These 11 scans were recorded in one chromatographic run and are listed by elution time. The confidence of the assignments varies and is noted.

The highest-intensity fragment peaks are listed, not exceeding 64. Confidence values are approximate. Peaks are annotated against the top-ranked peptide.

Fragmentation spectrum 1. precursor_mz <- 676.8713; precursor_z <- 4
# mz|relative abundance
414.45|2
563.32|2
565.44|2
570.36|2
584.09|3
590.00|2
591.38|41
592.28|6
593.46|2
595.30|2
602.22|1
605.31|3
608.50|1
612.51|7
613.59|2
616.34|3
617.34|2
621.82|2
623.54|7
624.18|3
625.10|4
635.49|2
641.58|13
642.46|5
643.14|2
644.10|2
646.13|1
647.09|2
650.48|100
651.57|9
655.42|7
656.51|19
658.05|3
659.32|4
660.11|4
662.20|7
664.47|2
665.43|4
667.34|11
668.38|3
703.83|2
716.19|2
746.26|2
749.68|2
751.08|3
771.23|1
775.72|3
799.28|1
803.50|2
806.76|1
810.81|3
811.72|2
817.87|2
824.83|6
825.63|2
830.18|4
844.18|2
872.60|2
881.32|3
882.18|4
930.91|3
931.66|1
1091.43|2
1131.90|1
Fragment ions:
565.44 → b5-H2O
Sequence: RIVITGDADIDHDQVLVQAIK(cam)EAK
Match probability: 0.15
Not ruled out: RIVITGDADIDHDQVLVQAIKE(cam)AK (0.15)

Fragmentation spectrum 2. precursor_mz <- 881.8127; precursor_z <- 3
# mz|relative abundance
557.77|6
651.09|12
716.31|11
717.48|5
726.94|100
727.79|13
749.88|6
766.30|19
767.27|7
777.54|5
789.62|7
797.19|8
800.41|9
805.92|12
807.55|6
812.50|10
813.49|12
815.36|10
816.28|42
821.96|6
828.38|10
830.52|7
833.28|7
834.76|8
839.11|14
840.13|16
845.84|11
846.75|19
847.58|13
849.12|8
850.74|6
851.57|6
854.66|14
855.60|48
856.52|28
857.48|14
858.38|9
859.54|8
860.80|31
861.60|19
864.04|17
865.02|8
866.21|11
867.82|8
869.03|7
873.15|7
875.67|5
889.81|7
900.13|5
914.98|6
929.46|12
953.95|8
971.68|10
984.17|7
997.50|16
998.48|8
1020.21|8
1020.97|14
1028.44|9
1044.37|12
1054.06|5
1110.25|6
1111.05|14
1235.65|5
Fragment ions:
716.31 → y6
815.36 → y7 +V
749.88 → y13++
821.96 → y15++ +GS
929.46 → y17++ +LT
805.92 → y21+++
839.11 → y22+++ +V
651.09 → b12++
875.67 → precursor-H2O+++
717.48 → y6 isotope
Sequence: KVFNHC(cam)LTGSGVIDWLVSNKLVR isolated at M+1
Match probability: 0.40
Not ruled out: KVFN(deam)HC(cam)LTGSGVIDWLVSNKLVR (0.20)

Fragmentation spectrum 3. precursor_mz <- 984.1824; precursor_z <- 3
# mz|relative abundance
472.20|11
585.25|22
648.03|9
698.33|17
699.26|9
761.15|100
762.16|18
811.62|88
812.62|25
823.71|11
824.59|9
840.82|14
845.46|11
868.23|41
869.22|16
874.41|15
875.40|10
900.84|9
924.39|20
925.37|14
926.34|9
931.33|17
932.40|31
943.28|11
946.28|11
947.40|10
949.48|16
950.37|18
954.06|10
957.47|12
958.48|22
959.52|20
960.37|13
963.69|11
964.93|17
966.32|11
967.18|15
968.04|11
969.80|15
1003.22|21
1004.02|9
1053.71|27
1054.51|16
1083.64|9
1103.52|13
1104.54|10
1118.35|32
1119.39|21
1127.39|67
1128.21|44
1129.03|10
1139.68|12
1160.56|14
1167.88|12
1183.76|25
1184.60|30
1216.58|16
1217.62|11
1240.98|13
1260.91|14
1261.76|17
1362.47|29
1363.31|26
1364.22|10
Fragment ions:
648.03 → y11++
761.15 → y13++ +PE
811.62 → y14++ +T
868.23 → y15++ +L
924.39 → y16++ +L
1053.71 → y18++ +EE
1127.39 → y19++ +F
1183.76 → y20++ +L
1362.47 → y23++ +DEL
932.40 → y24+++ +A
472.20 → b4
585.25 → b5 +L
698.33 → b6 +L
845.46 → b7 +F
1103.52 → b9 +EE
1216.58 → b10 +L
1118.35 → y19-H2O++
699.26 → b6 isotope
1104.54 → b9 isotope
1217.62 → b10 isotope
Sequence: (cam)-VADELLFEELLTPEGAHIRQELNTR
Match probability: 0.40

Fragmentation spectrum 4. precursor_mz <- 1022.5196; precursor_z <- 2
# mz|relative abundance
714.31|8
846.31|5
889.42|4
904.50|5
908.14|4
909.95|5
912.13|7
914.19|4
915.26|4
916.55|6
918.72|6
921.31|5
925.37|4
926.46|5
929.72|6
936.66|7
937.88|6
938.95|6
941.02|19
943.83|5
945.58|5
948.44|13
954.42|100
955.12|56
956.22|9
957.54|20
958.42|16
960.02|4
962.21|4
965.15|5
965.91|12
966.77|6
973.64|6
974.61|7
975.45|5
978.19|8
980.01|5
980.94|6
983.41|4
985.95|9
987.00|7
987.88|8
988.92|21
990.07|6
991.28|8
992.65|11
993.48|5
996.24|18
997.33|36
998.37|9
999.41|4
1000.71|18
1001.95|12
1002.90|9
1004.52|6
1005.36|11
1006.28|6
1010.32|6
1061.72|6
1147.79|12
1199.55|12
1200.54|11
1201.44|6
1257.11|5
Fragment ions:
1199.55 → y10
714.31 → b6
Sequence: (cam)-LDVSIEMPEELDISQLR
Match probability: 0.30

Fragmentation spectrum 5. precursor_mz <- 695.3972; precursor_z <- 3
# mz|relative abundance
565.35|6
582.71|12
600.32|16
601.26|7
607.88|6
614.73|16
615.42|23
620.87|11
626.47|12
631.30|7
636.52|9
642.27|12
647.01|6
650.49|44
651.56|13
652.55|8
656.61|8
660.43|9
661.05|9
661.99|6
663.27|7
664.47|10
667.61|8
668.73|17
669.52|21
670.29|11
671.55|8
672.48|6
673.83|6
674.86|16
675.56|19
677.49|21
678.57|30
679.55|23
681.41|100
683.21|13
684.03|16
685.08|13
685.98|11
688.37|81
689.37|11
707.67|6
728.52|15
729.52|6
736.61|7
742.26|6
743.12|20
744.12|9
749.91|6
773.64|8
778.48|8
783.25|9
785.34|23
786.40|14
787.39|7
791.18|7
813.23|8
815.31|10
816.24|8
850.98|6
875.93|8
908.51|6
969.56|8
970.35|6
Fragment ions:
600.32 → y6
671.55 → y7 +A
728.52 → y8 +G
650.49 → b12++
678.57 → b13++ +G
743.12 → b15++ +GA
785.34 → y9 or b6-H2O
969.56 → b20++ or b8-H2O
601.26 → y6 isotope
729.52 → y8 isotope
Sequence: (cam)-LVQIEYALAAVAGGAPSVGIK
Match probability: 0.35

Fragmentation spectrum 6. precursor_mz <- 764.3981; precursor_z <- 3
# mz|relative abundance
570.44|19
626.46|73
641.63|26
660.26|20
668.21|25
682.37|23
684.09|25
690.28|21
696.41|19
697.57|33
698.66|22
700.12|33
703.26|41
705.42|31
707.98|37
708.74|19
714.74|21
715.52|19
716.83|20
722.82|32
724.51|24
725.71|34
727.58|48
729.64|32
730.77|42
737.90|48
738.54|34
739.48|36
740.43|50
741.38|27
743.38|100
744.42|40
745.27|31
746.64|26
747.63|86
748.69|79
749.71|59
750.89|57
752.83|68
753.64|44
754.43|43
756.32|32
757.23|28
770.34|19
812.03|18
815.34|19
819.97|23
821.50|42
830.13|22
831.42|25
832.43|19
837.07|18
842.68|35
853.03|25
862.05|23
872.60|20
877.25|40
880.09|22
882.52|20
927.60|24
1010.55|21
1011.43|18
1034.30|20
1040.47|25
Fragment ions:
877.25 → y7
1040.47 → y8 +Y
641.63 → y10++ +QL
705.42 → y11++ +Q
1010.55 → b9
626.46 → b11++ +QL
707.98 → b12++ +Y
882.52 → b8 or y14++
Sequence: LLVDSQLLQQLYQDSDD(cam)LK
Match probability: 0.15
Not ruled out: LLVDSQLLQQLYQDSD(cam)DLK (0.15); LLVDSQLLQQLYQD(cam)SDDLK (0.10)

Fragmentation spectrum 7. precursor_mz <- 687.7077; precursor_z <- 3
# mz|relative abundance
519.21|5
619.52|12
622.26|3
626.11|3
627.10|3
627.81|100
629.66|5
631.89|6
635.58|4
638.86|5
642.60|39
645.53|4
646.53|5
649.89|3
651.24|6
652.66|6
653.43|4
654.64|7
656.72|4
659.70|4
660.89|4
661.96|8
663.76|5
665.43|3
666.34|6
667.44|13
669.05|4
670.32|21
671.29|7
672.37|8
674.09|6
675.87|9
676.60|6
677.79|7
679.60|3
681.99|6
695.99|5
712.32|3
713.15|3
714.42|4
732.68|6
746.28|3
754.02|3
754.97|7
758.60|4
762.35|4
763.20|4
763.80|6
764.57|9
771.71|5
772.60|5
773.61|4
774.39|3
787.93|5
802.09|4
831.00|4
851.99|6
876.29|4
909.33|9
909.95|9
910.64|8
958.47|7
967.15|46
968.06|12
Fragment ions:
519.21 → y3 +WWK
762.35 → y5 +KD
909.95 → y15++
967.15 → y16++ +N(deam)
672.37 → b6
Sequence: KN(deam)DVLTLLSSINKDWWK
Match probability: 0.75
Not ruled out: KNDVLTLLSSIN(deam)KDWWK (0.10)

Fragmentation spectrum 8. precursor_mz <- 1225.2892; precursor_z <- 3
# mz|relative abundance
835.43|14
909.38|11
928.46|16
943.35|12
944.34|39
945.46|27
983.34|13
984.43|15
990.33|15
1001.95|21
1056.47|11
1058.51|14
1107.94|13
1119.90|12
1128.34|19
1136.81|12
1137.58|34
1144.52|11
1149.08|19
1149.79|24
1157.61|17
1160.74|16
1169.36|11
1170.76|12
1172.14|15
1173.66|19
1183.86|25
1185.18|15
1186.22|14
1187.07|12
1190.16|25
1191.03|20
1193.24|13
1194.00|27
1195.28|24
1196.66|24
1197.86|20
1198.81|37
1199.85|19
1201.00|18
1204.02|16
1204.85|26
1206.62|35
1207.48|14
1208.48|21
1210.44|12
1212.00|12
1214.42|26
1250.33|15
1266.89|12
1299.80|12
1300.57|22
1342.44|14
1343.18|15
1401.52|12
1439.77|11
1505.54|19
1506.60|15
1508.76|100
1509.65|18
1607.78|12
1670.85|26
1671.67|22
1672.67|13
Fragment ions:
1058.51 → y10
1173.66 → y11 +D
1670.85 → y16
1194.00 → y23++
1342.44 → y26++ +PAE
1001.95 → b20++
1107.94 → b22++ +PD
1136.81 → b23++ +G
928.46 → b19++ or y9-NH3
1671.67 → y16 isotope
Sequence: GYRSPLSAASPAELPTEGAFPDGVEDISTLLADVAR isolated at M+1
Match probability: 0.90

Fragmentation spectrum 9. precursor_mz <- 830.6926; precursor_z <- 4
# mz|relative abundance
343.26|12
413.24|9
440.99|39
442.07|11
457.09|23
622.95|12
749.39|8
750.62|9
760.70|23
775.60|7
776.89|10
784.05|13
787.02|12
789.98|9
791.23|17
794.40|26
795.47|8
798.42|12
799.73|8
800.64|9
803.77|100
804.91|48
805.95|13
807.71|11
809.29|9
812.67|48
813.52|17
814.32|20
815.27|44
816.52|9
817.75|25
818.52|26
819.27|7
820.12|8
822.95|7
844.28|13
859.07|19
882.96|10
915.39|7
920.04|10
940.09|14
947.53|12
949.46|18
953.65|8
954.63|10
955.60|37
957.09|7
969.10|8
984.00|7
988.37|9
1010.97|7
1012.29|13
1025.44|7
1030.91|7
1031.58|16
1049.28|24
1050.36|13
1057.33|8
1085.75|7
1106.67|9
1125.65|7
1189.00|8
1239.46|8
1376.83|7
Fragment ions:
457.09 → y4
1012.29 → y31+++
775.60 → b17++
957.09 → b20++ +HLL
1049.28 → b22++ +AI
1106.67 → b23++ +D
343.26 → y3 or b3
844.28 → y8 or b18++
Sequence: (cam)-DLGGSAPLAIGLSVALGHLLAIDYTGC(cam)GINPAR
Match probability: 0.15
Not ruled out: DLGGSAPLAIGLSVALGH(cam)LLAIDYTGC(cam)GINPAR (0.10); D(cam)LGGSAPLAIGLSVALGHLLAIDYTGC(cam)GINPAR (0.05)

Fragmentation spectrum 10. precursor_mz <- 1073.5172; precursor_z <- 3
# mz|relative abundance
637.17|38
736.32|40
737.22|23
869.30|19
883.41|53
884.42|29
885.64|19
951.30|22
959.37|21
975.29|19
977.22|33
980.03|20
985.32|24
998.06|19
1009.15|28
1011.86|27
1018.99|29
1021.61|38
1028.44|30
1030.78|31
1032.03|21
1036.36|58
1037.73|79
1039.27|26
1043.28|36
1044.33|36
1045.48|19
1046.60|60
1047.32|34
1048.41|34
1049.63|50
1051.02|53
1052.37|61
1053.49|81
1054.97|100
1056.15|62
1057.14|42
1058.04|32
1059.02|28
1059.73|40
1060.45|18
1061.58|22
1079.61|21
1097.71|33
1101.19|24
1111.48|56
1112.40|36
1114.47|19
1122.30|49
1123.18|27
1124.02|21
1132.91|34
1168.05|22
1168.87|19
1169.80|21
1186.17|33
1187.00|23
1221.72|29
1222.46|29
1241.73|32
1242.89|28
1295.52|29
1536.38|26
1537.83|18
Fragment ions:
637.17 → y5
736.32 → y6 +V
883.41 → y7 +F
1111.48 → y9 +DL
1295.52 → y11 +LA
869.30 → y15++
951.30 → y16++ +Y
1122.30 → y19++ +LDN
1186.17 → y20++ +Q
1221.72 → y21++ +A
975.29 → b9
1168.05 → b21++
1241.73 → b22++ +F
1536.38 → b27++
1060.45 → a10
737.22 → y6 isotope
884.42 → y7 isotope
1112.40 → y9 isotope
Sequence: SEMESVLAQLDNYGQQELADLFVNYNVK isolated at M+1
Match probability: 0.90

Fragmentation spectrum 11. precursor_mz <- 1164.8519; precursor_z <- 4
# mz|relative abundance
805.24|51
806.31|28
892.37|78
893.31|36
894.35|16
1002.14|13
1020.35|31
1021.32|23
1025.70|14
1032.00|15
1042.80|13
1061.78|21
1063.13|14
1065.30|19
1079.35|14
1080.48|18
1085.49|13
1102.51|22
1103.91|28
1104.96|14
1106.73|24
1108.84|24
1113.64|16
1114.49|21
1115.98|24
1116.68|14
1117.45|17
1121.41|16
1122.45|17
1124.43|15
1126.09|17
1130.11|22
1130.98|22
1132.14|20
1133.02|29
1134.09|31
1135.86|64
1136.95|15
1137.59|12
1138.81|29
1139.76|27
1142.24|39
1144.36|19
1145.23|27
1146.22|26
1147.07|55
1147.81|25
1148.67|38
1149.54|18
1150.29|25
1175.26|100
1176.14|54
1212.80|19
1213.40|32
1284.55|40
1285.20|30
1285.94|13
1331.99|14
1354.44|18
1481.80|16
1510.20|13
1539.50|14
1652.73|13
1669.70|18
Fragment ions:
805.24 → y6
892.37 → y7 +S
1020.35 → y8 +Q
1331.99 → y22++
1510.20 → y25++ +QDI
1652.73 → y27++ +WV
1126.09 → y28+++ +A
1481.80 → b26++
1539.50 → b27++ +D
806.31 → y6 isotope
893.31 → y7 isotope
1021.32 → y8 isotope
Sequence: VILQAANSDIQQAWVQDINQVLETQRDFLN(deam)ALQSPIEYQR
Match probability: 0.20
Not ruled out: VILQAANSDIQQAWVQDINQVLETQRDFLNALQSPIEYQR isolated at M+1 (0.10); VILQAANSDIQQAWVQDINQVLETQ(deam)RDFLNALQSPIEYQR (0.10); VILQAANSDIQQAWVQDINQVLETQRDFLNALQ(deam)SPIEYQR (0.10)

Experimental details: Proteins were proteolysed with trypsin. Fragmentation method: CID. Low-resolution MS/MS; allow 0.5 m/z on fragment masses.